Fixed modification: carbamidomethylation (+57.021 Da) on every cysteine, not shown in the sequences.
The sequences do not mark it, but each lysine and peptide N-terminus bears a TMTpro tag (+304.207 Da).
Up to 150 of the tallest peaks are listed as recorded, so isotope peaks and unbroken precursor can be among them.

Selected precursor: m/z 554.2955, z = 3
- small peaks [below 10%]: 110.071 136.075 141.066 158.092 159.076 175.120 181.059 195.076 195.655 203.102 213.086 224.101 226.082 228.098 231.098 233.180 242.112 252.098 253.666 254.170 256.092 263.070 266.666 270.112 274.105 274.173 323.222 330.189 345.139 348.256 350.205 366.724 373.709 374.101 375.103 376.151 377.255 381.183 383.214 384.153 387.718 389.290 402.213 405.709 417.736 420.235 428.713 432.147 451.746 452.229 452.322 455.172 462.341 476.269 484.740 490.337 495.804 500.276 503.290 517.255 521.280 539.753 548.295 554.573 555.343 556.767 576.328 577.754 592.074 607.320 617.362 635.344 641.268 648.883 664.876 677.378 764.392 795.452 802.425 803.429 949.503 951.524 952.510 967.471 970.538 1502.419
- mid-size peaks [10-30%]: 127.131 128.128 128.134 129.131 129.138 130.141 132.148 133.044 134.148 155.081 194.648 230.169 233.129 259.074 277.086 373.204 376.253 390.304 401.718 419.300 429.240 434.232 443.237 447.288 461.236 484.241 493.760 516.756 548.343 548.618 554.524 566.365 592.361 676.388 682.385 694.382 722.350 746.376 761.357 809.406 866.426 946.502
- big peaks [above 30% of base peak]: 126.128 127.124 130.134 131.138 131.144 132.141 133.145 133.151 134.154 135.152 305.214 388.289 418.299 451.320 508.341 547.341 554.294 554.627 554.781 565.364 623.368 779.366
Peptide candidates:
1) IEM(ox)DGTENK (99%)
Chemical formula: C57[13C]14H119N13[15N]4O25S
Precursor error: +0.7 ppm
Protein: Alpha-enolase (ENO1, P06733)
Species: Homo sapiens
Order not shown by the fragments: none
Marked peaks: 126.13: reporter, 127.12: reporter, 127.13: reporter, 128.13: reporter, 128.13: reporter, 129.13: reporter, 129.14: reporter, 130.13: reporter, 130.14: reporter, 131.14: reporter, 131.14: reporter, 132.14: reporter, 132.15: reporter, 133.15: reporter, 133.15: reporter, 134.15: reporter, 134.15: reporter, 135.15: reporter, 256.09: internal-DGT-H2O, 274.11: internal-DGT, 305.21: tag ion, 345.14: internal-TEN, 390.30: a1, 417.74: y5-H2O(2+), 418.30: b1, 419.30: b1 M+1, 451.32: y1, 452.32: y1 M+1, 547.34: b2, 548.30: parent-H2O(3+), 548.34: b2 M+1, 548.62: parent-NH3(3+), 554.29: parent(3+), 554.63: parent(3+) M+1, 565.36: y2, 566.37: y2 M+1, 677.38: y3-NH3, 694.38: b3, 795.45: y4, 802.43: b5-CH4SO, 809.41: b4, 866.43: b5, 967.47: b6

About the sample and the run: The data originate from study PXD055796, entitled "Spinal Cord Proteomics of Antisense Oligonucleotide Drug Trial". The sample derives from Homo sapiens. Peptides were produced with trypsin as the protease. Precursors were fragmented using HCD; instrument: Orbitrap Astral.